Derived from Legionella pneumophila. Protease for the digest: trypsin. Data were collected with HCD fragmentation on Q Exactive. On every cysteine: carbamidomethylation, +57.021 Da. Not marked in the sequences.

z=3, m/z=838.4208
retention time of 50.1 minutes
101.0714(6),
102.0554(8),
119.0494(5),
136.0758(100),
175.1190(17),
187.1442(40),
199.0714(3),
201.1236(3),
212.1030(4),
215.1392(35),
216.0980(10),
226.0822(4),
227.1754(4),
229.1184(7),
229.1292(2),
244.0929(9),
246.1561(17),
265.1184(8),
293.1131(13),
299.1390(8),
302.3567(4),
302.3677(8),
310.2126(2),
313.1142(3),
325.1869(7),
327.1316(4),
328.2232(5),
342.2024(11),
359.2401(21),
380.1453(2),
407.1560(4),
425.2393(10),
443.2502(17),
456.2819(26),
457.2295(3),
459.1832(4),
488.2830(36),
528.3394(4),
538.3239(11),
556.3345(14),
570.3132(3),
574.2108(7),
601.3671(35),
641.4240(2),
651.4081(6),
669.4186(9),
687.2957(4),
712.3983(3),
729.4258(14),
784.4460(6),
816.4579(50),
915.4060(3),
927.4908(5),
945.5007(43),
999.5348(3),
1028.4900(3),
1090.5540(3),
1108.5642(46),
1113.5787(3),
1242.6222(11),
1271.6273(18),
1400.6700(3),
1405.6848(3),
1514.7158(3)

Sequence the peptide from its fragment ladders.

The precursor appears at m/z 838.4208 with charge 3+; its neutral mass is 2512.241 Da.

Reading the y ions from the C-terminus, with water plus a proton (19.018) as the start:
y1 175.1190: +156.1012 = R
y2 246.1561: +71.0371 = A
y3 359.2401: +113.0840 = L/I
y4 488.2830: +129.0429 = E
y5 601.3671: +113.0841 = L/I
y6 729.4258: +128.0587 = Q
y7 816.4579: +87.0321 = S
y8 945.5007: +129.0428 = E
y9 1108.5642: +163.0635 = Y
y10 1271.6273: +163.0631 = Y
y11 1400.6700: +129.0427 = E
y12 1514.7158: +114.0458 = N
The gap from the last y ion to the whole peptide (MH+) is 998.53, which corresponds to an open gap

With a proton (1.007) as the starting point, the b ladder from the N-terminus reads:
b2 215.1392: +214.1319 = maybe L/I + T; order not shown
b3 328.2232: +113.0840 = L/I
b4 443.2502: +115.0270 = D
b5 556.3345: +113.0843 = L/I
b6 669.4186: +113.0841 = L/I
b7 784.4460: +115.0274 = D
b9 999.5348: +215.0888 = maybe N + T, or Q + S; order not shown
b10 1113.5787: +114.0439 = N
b11 1242.6222: +129.0435 = E
b12 1405.6848: +163.0626 = Y

Putting the steps together: (214.1319 Da)LDLLD(215.0888 Da)NEYYESQLELAR. This is not a full sequence. I and L are not distinguished.

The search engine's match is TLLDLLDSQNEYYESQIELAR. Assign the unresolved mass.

214.1319 Da is TL, whose residues add up to 214.132.
215.0888 Da is SQ, whose residues add up to 215.091.
The whole peptide comes to 2512.233 Da, against 2512.241 measured.

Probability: 0.99
Labelled peaks:
mz,ion
101.0714,immonium Q
102.0554,immonium E
136.0758,immonium Y
175.1190,y1+
187.1442,a2+
201.1236,int LD-CO
215.1392,b2+
216.0980,int SQ
226.0822,int NE-H2O
227.1754,int LL
229.1184,int LD
229.1292,y2-NH3+
244.0929,int NE
246.1561,y2+
265.1184,int EY-CO
293.1131,int EY
299.1390,int YY-CO
310.2126,b3-H2O+
327.1316,int YY
328.2232,b3+
342.2024,int LLD
359.2401,y3+
380.1453,int YES
407.1560,int NEY
425.2393,b4-H2O+
443.2502,b4+
457.2295,int DLLD
459.1832,int SQNE
488.2830,y4+
528.3394,a5+
538.3239,b5-H2O+
556.3345,b5+
601.3671,y5+
641.4240,a6+
651.4081,b6-H2O+
669.4186,b6+
712.3983,y6-NH3+
729.4258,y6+
784.4460,b7+
816.4579,y7+
927.4908,y8-H2O+
945.5007,y8+
999.5348,b9+
1090.5540,y9-H2O+
1108.5642,y9+
1113.5787,b10+
1242.6222,b11+
1271.6273,y10+
1400.6700,y11+
1405.6848,b12+
1514.7158,y12+